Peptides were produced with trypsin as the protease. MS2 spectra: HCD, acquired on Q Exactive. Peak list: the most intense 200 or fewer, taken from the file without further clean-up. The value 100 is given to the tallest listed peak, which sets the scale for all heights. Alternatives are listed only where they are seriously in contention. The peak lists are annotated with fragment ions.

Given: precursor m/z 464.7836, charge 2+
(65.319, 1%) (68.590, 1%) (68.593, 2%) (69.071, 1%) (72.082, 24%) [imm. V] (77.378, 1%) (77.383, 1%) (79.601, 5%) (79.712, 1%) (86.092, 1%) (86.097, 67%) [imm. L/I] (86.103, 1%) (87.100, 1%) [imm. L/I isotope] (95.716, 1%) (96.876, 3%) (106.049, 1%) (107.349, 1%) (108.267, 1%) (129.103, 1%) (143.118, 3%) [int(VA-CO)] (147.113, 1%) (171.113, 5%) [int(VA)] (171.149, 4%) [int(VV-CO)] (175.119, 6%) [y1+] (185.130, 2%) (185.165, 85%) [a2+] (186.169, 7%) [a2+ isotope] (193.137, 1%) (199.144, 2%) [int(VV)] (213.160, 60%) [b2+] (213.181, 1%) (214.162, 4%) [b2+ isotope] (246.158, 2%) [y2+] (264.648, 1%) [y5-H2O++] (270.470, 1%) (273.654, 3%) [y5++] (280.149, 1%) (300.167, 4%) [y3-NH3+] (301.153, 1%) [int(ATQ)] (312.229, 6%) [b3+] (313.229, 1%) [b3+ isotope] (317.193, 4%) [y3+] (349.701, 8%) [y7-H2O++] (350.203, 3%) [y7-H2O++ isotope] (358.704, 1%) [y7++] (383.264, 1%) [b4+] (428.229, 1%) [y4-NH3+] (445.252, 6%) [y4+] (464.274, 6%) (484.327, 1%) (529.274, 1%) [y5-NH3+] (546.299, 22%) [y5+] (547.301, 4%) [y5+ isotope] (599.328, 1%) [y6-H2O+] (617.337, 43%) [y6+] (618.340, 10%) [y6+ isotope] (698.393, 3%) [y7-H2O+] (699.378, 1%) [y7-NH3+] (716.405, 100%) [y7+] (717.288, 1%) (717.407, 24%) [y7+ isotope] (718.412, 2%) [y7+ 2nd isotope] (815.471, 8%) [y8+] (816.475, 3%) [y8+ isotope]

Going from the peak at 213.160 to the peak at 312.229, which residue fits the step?
The step is 99.069; valine (V) has residue mass 99.068 and matches it.

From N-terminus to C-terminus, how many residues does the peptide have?
It has 9 residues.

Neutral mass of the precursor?
It comes to 927.553 Da, via (m/z − 1.00728) × 2.

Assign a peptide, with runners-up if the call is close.
IVVATQAAR (almost certain)

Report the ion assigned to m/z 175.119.
Ion: y1+. m/z: 175.119. Corresponds to the last residue (R), charge 1+.

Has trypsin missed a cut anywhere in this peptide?
Missed cleavages: none.

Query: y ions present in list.
y1, y2, y3, y4, y5, y6, y7 and y8.